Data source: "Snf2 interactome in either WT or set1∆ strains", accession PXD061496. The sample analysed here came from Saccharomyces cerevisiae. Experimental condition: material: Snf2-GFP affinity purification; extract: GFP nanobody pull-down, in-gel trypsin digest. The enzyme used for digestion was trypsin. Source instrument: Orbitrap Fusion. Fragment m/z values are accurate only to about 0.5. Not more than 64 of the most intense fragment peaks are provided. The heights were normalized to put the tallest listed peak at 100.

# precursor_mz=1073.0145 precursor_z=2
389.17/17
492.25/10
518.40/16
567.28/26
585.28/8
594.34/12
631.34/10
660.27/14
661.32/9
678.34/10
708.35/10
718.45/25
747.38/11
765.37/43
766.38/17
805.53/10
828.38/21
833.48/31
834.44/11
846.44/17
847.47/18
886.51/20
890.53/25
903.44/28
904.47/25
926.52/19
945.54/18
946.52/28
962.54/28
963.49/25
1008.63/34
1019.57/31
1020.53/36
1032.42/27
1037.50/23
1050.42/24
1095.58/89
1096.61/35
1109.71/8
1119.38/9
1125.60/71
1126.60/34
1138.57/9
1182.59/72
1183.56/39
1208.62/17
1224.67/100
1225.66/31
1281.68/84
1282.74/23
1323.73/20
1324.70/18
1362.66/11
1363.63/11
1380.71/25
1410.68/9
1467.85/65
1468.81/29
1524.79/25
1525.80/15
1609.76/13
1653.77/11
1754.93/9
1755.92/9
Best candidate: IYNTEGSVVYE(cam)DSLELEK, uncertain; else IYNTEGSVVYED(cam)SLELEK, outside chance
Neutral mass: 2144.014 Da
Marked peaks, assuming the first: 389.17 = y3 +LEK, 518.40 = y4 +E, 631.34 = y5 +L, 718.45 = y6 +S, 833.48 = y7 +D, 1019.57 = y8 +E(cam), 1182.59 = y9 +Y, 1281.68 = y10 +V, 1380.71 = y11 +V, 1467.85 = y12 +S, 1524.79 = y13 +G, 1653.77 = y14 +E, 1754.93 = y15 +T, 492.25 = b4, 678.34 = b6 +EG, 765.37 = b7 +S, 660.27 = b6-H2O, 747.38 = b7-H2O, 846.44 = b8-H2O, 847.47 = b8-NH3, 945.54 = b9-H2O, 946.52 = b9-NH3, 1410.68 = b12-NH3, 1609.76 = b14-H2O, 766.38 = b7 iso1, 834.44 = y7 iso1, 1183.56 = y9 iso1, 1282.74 = y10 iso1, 1468.81 = y12 iso1, 1525.80 = y13 iso1, 1755.92 = y15 iso1